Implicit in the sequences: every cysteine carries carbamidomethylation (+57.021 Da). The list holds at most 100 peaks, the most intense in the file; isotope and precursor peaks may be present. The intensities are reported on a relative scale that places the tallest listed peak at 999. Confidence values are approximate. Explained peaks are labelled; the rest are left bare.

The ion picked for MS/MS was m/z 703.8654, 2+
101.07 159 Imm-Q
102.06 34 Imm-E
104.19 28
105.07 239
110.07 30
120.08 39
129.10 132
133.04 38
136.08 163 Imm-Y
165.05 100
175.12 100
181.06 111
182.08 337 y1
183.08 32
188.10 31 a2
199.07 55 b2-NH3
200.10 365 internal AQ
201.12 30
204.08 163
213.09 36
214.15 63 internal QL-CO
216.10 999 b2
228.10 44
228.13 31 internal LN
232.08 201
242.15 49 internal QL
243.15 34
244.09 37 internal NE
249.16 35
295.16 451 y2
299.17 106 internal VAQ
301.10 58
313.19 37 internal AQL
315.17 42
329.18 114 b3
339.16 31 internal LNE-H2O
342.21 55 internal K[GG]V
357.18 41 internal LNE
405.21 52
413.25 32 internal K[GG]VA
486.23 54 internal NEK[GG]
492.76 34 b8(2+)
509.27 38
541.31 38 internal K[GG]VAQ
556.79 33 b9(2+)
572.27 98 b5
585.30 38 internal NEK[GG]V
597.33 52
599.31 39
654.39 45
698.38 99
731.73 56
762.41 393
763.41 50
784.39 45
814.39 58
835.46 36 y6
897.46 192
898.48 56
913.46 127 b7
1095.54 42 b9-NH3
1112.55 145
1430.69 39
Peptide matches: {"SQLNEK[GG]VAQLY": "very high, 99%"}
PTMs: a diglycine remnant of ubiquitin on K6
Calculated mass: 1405.7201 Da
Precursor mass error: -2.8 ppm
Share of listed intensity explained: 56%
Cleavages seen: 7 of 10
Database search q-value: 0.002
Measured neutral mass: 1405.716 Da
Order taken from the database: S1-Q2, N4-E5, K6-V7

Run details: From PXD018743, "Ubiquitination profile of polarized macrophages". The sample material stems from Mus musculus. Experimental condition: material: macrophages; treatment: lipopolysaccharide; extract: K-ε-GG ubiquitin remnant peptide enrichment. Protein cleavage by trypsin. Instrument: Q Exactive; fragmentation: HCD.